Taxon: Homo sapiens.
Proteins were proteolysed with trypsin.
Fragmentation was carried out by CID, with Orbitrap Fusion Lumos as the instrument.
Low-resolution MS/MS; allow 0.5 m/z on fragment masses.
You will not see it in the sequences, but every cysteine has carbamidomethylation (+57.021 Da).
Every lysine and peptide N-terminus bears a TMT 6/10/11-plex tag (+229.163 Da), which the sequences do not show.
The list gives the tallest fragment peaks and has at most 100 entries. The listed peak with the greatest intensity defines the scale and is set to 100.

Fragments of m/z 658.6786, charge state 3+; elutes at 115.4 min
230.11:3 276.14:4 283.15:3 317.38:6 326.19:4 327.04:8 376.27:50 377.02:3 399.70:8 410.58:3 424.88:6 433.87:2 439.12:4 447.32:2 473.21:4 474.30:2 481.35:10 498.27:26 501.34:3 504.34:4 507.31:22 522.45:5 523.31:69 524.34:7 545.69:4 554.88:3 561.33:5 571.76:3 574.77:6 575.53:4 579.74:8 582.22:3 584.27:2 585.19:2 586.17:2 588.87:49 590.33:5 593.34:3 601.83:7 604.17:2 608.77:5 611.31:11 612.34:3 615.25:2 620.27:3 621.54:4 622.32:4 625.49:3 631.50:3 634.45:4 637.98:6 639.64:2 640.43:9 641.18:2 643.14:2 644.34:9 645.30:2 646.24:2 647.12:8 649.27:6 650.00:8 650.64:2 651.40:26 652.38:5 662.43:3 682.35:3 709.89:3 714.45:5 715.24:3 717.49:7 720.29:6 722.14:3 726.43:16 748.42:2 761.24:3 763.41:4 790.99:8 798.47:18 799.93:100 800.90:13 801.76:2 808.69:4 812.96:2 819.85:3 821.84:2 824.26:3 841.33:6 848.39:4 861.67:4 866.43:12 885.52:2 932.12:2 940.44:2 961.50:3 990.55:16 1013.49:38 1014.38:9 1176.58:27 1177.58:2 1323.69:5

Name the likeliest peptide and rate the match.
AM[Oxidation]YPGTFYFQFK
Estimated confidence: 0.99

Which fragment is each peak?
799.93 b11^2; 523.31 y2; 376.27 y1; 588.87 b8^2; 1013.49 b7; 1176.58 b8; 498.27 b7-18^2; 651.40 y3; 507.31 b7^2; 798.47 y4; 726.43 b10^2; 866.43 b6; 611.31 b3; 481.35 y5^2; 1014.38 b7 iso1; 790.99 b11-18^2; 399.70 y4^2; 524.34 y2 iso1; 1323.69 b9; 652.38 y3 iso1; 848.39 b6-18; 961.50 y5; 612.34 b3 iso1; 593.34 b3-18; 554.88 y6^2; 682.35 y9^2; 1177.58 b8 iso1

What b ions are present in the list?
b3, b6, b7, b8, b9, b10 and b11.

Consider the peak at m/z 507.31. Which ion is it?
m/z 507.31 corresponds to b7^2, i.e. the first 7 residues (AMYPGTF), charge 2+.